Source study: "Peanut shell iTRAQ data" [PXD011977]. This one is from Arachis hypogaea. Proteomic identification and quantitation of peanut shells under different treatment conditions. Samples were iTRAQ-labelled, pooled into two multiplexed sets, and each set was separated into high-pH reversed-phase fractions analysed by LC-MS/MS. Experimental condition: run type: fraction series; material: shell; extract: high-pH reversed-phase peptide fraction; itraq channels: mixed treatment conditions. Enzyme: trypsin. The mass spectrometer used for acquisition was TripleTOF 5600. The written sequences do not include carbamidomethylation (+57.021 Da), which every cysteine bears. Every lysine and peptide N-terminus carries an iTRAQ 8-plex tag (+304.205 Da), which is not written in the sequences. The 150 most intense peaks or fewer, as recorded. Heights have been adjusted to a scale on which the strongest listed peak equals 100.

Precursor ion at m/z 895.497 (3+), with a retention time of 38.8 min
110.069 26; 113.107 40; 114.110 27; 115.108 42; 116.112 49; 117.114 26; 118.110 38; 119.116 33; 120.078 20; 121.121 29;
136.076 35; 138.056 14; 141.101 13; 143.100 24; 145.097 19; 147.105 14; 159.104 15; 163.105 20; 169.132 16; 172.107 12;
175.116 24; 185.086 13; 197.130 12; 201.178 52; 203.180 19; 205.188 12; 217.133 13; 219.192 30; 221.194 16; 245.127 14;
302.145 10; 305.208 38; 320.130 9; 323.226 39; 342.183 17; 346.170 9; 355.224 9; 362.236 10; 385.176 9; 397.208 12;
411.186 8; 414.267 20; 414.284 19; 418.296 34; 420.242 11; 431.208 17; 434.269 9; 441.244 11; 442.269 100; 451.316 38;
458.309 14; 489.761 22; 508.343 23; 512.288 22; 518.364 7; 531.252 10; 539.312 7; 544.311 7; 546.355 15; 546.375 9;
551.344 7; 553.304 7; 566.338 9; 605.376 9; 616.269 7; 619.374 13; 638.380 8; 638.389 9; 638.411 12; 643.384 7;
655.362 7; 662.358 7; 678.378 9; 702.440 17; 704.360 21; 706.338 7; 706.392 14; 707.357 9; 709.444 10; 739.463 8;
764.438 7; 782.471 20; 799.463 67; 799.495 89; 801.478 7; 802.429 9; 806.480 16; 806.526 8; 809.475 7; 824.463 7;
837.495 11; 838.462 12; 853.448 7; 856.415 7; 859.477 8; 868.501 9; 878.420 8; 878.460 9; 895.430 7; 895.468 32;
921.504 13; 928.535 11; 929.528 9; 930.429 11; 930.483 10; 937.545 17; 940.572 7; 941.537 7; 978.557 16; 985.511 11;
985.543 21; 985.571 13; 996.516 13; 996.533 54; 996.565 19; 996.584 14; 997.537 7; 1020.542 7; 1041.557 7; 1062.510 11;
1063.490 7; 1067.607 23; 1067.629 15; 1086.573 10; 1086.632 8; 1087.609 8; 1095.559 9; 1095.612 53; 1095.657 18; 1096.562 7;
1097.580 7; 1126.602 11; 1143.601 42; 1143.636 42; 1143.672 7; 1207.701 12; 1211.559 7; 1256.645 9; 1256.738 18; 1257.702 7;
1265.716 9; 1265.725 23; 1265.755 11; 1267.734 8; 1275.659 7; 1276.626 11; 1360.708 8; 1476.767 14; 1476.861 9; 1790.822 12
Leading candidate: HPVAETGVIGYIGTGEPPFVALR (secure, 99%)
Modified residues: only the fixed ones; Calculated mass: 2683.4640 Da; Backbone bonds with an ion: 18 of 22; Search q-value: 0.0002; Measured neutral mass: 2683.469 Da
Assignments: 110.07 [immonium H] | 113.11 [reporter ion] | 114.11 [reporter ion] | 115.11 [reporter ion] | 116.11 [reporter ion] | 117.11 [reporter ion] | 118.11 [reporter ion] | 119.12 [reporter ion] | 121.12 [reporter ion] | 136.08 [immonium Y] | 175.12 [y1] | 342.18 [PPF internal] | 355.22 [b4^2+] | 397.21 [PVAE internal] | 414.28 [a1] | 442.27 [b1] | 458.31 [y4] | 489.76 [b7-H2O^2+] | 512.29 [PPFVA internal] | 539.31 [b2] | 605.38 [y5] | 638.39 [b3] | 702.44 [y6] | 782.47 [y7-NH3] | 799.50 [y7] | 838.46 [b5] | 921.50 [b6-H2O] | 928.54 [y8] | 985.54 [y9] | 996.53 [b7] | 997.54 [b7 iso1] | 1067.61 [a8] | 1086.57 [y10] | 1095.61 [b8] | 1126.60 [y11-NH3] | 1143.60 [y11] | 1265.72 [b10] | 1476.77 [y14]